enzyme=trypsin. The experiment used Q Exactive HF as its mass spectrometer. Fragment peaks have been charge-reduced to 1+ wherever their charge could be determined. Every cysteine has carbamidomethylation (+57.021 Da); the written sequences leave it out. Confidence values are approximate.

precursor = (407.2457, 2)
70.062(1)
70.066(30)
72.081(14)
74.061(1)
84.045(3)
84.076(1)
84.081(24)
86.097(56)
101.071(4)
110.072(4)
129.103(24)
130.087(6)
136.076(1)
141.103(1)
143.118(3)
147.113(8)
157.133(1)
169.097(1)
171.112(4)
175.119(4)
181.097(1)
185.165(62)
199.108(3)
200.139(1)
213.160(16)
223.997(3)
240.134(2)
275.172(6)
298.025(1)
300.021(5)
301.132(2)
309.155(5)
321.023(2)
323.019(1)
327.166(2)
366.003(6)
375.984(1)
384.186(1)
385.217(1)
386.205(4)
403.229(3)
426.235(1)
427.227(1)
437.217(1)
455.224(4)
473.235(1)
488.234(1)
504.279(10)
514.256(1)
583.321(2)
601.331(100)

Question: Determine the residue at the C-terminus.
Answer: Lysine, i.e. K.

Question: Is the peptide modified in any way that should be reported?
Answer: No reportable modification.

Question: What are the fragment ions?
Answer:
y1 +K: 147.113
y3 +GA: 275.172
y4 +Q: 403.229
y5 +T: 504.279
y6 +P: 601.331
b2 +IV: 213.160
y1-18: 129.103
y1-17: 130.087
y2-18: 200.139
y4-18: 385.217
y4-17: 386.205
y6-18: 583.321
a2: 185.165
int PT-28: 171.112
int PT-18: 181.097
int PT: 199.108
int PTQ-18: 309.155
int PTQ: 327.166
int PTQG: 384.186
int VPTQ: 426.235
int PTQGA: 455.224
Imm-P: 70.066
Imm-V: 72.081
Imm-T: 74.061
Imm-Q-17: 84.045
Imm-K-17: 84.081
Imm-L/I: 86.097
Imm-Q: 101.071

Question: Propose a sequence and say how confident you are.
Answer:
  IVPTQGAK (prob. 99%)

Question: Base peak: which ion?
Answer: The ion observed at m/z 601.331 is y6. It represents the last 6 residues (PTQGAK), charge 1+.

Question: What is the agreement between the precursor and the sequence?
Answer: The mass error is +1.5 ppm, as the calculated m/z is 407.2451.